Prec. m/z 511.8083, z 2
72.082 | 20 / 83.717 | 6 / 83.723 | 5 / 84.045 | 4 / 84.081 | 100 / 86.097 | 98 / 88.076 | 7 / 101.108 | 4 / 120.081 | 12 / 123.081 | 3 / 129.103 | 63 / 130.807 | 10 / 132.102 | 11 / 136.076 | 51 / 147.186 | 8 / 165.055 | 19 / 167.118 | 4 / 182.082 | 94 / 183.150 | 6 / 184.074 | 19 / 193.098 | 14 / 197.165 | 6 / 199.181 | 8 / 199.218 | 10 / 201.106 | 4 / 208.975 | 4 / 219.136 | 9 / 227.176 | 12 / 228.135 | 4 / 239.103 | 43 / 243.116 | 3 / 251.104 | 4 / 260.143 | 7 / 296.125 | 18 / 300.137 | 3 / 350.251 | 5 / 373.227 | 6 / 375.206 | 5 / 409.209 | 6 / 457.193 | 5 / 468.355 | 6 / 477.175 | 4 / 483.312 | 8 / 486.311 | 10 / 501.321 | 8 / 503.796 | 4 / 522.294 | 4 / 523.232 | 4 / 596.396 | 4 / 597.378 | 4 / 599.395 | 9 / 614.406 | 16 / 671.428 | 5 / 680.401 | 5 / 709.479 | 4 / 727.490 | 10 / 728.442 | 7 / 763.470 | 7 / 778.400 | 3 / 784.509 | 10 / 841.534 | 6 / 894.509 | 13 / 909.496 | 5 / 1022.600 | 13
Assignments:
182.082: y1 +Y
239.103: y2 +G
296.125: y3 +G
409.209: y4 +L
522.294: y5 +L
763.470: y7 +KI
894.509: y8 +M
260.143: b2 +KM
501.321: b4 +KI
614.406: b5 +L
727.490: b6 +L
784.509: b7 +G
841.534: b8 +G
243.116: b2-NH3
483.312: b4-H2O
596.396: b5-H2O
597.378: b5-NH3
709.479: b6-H2O
101.108: a1
199.181: internal-IL-CO
227.176: internal-IL
228.135: internal-LGG
373.227: internal-MKI
468.355: internal-KILL
486.311: internal-MKIL
84.081: immonium K-NH3
86.097: immonium L/I
136.076: immonium Y
Ranked matches:
* KMKILLGGY (0.99)
Formula: C48H83N11O11S
Monoisotopic mass: 1021.5994 Da
Precursor error: +2.6 ppm
Intensity explained: 63%
Cleavages seen: 7 of 8
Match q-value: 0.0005
Protein match: Cell division cycle 5-like protein (CDC5L, Q99459)
Location: 716-724
Species: Homo sapiens
Neutral mass: 1021.602 Da

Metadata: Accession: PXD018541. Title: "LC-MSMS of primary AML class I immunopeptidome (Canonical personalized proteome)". Taxonomy: Homo sapiens. Experimental condition: material: leukemic blasts; clinical group: acute myeloid leukemia; extract: MHC class I peptides. The spectra come from peptides that were not subjected to protease digestion. Source instrument: Q Exactive HF.